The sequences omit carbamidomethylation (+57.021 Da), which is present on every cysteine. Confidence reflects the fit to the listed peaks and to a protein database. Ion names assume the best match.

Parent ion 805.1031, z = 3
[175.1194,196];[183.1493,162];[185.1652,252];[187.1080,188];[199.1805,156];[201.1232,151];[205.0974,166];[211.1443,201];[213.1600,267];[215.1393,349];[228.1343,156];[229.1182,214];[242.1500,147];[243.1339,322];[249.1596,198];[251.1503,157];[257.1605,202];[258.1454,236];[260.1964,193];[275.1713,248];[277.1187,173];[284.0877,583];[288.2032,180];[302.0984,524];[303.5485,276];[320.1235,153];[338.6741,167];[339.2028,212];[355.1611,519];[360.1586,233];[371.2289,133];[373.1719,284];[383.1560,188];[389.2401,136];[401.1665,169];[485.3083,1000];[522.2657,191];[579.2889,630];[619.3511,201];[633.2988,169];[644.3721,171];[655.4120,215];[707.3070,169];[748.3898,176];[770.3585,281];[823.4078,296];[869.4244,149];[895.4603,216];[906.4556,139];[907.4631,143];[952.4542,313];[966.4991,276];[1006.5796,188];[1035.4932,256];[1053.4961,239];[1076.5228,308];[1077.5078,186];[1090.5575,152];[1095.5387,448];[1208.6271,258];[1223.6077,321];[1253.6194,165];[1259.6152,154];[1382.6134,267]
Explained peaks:
  485.31 y4
  579.29 b6
  1223.61 b12
  952.45 b9
  823.41 b8
  1035.49 b10-H2O
  275.17 y2
  1053.50 b10
  258.15 y2-NH3
  655.41 y6
  339.20 internal-PIQ
  257.16 y2-H2O
  522.27 b5
  1006.58 y9
  338.67 b7(2+)
  251.15 b2
  242.15 internal-GIA
  371.23 y3-NH3
Matches:
* HIEAAGPFETIGIAGFFGLPIQK, probability 99%
Modified residues: none | Monoisotopic mass: 2412.2842 Da | Intensity explained: 33% | Backbone bonds with an ion: 12 of 22 | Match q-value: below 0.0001 | Precursor neutral mass: 2412.287 Da | Stretches of unproven order: H1-I2, E3-A5, I11-G12, I13-A14, G15-F17, G18-L19, P20-I21, Q22-K23
Further peaks fit a co-eluting peptide: EGDVIEAFEMVEIK [z=2] - y2 260.20, b3 302.10, y3 389.24, b4 401.17, y5 619.35, y6 748.39, y7 895.46, y8 966.50, y9 1095.54, y10 1208.63

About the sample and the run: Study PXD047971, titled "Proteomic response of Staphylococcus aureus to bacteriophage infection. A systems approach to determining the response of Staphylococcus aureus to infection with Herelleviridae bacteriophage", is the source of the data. Sample organism: Staphylococcus aureus. enzyme=trypsin. MS instrument: Q Exactive HF.